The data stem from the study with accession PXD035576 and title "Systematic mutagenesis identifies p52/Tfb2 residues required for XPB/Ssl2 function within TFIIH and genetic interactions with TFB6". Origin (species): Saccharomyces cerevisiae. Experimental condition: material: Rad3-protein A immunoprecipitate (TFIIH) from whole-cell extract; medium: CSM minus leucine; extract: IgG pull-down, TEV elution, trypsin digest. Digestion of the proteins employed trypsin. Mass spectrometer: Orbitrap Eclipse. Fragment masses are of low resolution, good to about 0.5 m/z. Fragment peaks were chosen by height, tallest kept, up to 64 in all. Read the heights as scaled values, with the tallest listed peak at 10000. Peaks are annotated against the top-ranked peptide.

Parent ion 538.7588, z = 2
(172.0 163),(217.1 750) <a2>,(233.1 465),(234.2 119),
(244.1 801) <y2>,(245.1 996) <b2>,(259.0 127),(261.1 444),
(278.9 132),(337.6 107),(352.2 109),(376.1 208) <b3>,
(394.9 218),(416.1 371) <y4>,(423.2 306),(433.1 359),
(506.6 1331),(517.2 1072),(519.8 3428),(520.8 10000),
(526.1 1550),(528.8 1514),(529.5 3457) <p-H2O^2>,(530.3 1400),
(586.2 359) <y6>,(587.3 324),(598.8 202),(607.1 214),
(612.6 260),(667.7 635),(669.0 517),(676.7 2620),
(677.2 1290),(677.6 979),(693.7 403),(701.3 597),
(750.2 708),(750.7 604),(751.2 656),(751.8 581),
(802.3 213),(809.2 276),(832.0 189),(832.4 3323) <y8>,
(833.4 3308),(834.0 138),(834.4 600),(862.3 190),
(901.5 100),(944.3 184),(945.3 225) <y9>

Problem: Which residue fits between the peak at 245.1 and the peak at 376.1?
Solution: The distance between the peaks is 131.0, which fits the residue mass of methionine (M), 131.0.

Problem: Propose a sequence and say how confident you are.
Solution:
  MIMDGLGDPK [99%]

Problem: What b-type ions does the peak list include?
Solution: b2 and b3.